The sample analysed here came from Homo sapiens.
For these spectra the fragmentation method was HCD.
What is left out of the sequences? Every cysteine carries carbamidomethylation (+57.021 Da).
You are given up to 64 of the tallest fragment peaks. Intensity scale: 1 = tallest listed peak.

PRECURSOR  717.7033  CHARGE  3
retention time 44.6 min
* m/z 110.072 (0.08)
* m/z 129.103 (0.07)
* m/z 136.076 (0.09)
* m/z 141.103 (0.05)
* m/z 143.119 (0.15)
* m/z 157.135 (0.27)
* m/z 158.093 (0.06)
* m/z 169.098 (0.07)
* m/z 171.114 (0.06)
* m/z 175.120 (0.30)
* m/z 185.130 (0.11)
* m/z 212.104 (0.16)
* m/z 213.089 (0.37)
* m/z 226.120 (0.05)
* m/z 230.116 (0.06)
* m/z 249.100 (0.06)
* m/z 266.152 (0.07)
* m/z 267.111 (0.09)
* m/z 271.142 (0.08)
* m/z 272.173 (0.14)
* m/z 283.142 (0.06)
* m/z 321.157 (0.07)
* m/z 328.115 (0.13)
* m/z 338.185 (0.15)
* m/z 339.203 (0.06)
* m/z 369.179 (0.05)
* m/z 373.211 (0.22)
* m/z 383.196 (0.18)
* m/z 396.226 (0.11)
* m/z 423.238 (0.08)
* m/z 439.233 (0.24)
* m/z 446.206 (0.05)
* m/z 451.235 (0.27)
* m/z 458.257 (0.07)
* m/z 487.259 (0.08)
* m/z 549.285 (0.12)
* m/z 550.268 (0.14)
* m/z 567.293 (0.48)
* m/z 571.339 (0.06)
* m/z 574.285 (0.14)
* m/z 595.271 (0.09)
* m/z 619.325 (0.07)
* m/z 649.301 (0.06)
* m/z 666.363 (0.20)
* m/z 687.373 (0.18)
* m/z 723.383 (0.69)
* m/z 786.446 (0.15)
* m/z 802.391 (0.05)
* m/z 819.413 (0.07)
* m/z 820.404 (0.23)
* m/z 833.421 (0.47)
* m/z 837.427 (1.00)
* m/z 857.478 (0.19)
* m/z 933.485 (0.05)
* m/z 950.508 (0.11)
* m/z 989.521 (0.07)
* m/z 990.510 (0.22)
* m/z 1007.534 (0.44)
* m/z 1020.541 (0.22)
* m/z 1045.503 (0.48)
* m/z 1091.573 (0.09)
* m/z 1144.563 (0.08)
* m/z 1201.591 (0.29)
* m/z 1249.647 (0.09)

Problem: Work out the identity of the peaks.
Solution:
- y7, 837.427
- y6, 723.383
- y4, 567.293
- b10, 1045.503
- b8, 833.421
- y9, 1007.534
- int. DP, 213.089
- y1, 175.120
- b12, 1201.591
- a2, 157.135
- b4, 451.235
- y3, 439.233
- y7-17, 820.404
- y9-17, 990.510
- y5, 666.363
- int. PAVD, 383.196
- int. QT-18, 212.104
- y2, 338.185
- int. AV-28, 143.119
- y4-17, 550.268
- int. DPD, 328.115
- y4-18, 549.285
- b2, 185.130
- y8, 950.508
- Imm-Y, 136.076
- int. EH, 267.111
- int. NGV, 271.142
- Imm-H, 110.072
- a4, 423.238
- b11, 1144.563
- y9-18, 989.521
- int. PA, 169.098
- y2-17, 321.157
- y7-18, 819.413
- b6, 619.325
- y1-17, 158.093
- int. AV, 171.114
- int. EH-18, 249.100
- int. QT, 230.116
- b4^2+, 226.120
- int. PDVG, 369.179
- int. PA-28, 141.103
- y8-17, 933.485

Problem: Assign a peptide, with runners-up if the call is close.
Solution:
1. AIEHPAVDPDVGINGVQTYR | 99%

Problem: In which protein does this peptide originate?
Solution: Protocadherin-20 (PCDH20, Q8N6Y1), residues 229 to 248.

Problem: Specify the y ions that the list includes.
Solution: y1, y2, y3, y4, y5, y6, y7, y8 and y9.

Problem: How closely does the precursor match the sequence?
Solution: From the calculated m/z, 717.6992, an error of +5.8 ppm follows.